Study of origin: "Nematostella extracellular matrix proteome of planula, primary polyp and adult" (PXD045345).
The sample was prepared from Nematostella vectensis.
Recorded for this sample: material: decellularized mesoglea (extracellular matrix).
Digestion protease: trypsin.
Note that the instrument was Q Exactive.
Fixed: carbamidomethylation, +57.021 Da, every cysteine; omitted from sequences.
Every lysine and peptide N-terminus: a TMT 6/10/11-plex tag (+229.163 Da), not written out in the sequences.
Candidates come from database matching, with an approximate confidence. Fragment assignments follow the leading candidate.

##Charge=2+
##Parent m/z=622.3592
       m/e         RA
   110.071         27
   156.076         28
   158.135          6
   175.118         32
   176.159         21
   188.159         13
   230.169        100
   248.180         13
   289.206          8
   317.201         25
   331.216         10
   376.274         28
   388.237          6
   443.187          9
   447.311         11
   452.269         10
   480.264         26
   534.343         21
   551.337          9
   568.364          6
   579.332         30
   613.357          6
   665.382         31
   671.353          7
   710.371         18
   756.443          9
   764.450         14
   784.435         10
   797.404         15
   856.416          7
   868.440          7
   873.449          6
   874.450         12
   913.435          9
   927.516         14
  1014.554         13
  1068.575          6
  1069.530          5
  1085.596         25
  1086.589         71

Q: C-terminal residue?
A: K, lysine.

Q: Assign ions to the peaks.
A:
376.274: y1
447.311: y2
534.343: y3
665.382: y4
764.450: y5
927.516: y6
317.201: b1
480.264: b2
579.332: b3
710.371: b4
797.404: b5
868.440: b6
289.206: a1
452.269: a2
551.337: a3
613.357: prec-18^2
230.169: intact tag

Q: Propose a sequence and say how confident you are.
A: SYVMSAK
Confidence: 99%
Lower-ranked matches: none